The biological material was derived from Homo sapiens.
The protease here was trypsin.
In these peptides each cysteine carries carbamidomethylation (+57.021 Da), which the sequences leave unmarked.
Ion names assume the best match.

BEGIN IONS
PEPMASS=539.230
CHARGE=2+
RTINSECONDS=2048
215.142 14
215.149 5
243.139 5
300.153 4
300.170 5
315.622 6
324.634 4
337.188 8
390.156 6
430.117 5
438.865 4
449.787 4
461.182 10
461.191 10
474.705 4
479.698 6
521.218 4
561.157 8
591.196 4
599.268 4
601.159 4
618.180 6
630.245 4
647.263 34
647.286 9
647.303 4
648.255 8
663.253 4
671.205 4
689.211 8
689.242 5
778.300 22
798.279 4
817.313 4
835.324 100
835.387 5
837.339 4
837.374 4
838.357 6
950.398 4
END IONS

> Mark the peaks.
461.18 y3 | 647.26 y4 | 778.30 y5 | 835.32 y6 | 474.71 y7^2+ | 300.15 b3 | 630.25 y4-NH3 | 315.62 y4-NH3^2+ | 599.27 b5-H2O | 215.14 a2 | 430.12 internal-WY[Phospho] | 561.16 internal-MWY[Phospho] | 618.18 internal-GMWY[Phospho]

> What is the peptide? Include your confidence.
EIGMWY[Phospho]AK - firm, 99%

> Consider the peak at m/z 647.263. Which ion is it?
At m/z 647.263: y4, corresponding to the last 4 residues (WYAK), charge 1+.